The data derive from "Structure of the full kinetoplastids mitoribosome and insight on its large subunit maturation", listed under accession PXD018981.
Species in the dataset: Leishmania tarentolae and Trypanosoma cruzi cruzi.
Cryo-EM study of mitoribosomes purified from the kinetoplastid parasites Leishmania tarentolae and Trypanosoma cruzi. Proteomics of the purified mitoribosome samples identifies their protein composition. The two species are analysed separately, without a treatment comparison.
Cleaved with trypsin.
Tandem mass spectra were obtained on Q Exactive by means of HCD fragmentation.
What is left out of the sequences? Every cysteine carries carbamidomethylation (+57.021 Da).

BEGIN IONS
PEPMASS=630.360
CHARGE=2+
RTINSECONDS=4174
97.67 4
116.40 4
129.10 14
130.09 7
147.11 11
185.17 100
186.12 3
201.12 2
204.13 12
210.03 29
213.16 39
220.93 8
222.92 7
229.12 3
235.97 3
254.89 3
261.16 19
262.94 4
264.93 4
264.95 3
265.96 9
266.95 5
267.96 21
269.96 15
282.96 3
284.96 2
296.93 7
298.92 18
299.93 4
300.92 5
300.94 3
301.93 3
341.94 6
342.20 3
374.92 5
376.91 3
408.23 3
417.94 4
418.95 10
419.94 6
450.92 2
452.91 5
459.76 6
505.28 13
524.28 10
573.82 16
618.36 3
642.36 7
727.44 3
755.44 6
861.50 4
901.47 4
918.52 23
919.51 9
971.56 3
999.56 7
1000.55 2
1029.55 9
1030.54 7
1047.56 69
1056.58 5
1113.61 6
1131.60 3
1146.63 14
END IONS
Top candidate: IVEGSRLPFGGK (near certain, 99%)
Formula: C57H94N16O16
Bonds covered: 10 of 11
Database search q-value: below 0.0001
Source protein: Uncharacterized protein (LtaPh_1612200, A0A640KCQ4)
Protein positions: 994-1005
Species: Leishmania tarentolae
Observed mass: 1258.705 Da
Assignments: 185.17 a2 | 1047.56 y10 | 213.16 b2 | 918.52 y9 | 261.16 y3 | 573.82 y11 2+ | 129.10 y1-H2O | 1146.63 y11 | 505.28 y5 | 204.13 y2 | 147.11 y1 | 524.28 y10 2+ | 1029.55 y10-H2O | 999.56 b9 | 1030.54 y10-NH3 | 130.09 y1-NH3 | 642.36 b6 | 1113.61 b11 | 755.44 b7 | 459.76 y9 2+ | 1056.58 b10 | 861.50 y8 | 229.12 int(VE) | 408.23 y4 | 186.12 y2-H2O | 618.36 y6 | 727.44 a7 | 342.20 b3 | 201.12 int(VE-CO)